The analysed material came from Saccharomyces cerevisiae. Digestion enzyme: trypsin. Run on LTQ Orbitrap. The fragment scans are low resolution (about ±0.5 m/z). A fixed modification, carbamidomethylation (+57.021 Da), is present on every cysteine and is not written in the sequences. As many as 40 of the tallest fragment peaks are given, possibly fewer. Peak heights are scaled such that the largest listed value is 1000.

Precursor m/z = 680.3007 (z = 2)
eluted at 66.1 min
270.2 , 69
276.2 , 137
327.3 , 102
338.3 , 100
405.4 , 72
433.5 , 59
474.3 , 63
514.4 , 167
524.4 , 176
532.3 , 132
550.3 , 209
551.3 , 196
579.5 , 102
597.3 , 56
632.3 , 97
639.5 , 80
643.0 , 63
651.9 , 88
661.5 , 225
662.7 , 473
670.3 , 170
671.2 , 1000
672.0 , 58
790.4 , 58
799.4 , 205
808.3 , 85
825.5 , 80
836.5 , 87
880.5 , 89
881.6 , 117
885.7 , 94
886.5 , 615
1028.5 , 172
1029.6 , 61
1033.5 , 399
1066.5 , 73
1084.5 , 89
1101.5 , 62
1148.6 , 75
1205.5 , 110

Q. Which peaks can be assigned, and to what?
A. 327.3 is b4; 474.3 is b5; 524.4 is y4; 639.5 is y5; 643.0 is y11-H2O++; 651.9 is y11++; 671.2 is precursor-H2O++; 799.4 is y6; 808.3 is a8; 836.5 is b8; 886.5 is y7; 1033.5 is y8; 1148.6 is y9; 1205.5 is y10

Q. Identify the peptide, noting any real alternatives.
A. GPGDFSCDLETR(+6), confident

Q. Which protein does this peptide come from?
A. Probable ATP-dependent permease (ADP1, P25371), residues 259 to 270.

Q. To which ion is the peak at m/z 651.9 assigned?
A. m/z 651.9 represents y11++, namely the last 11 residues (PGDFSCDLETR), charge 2+.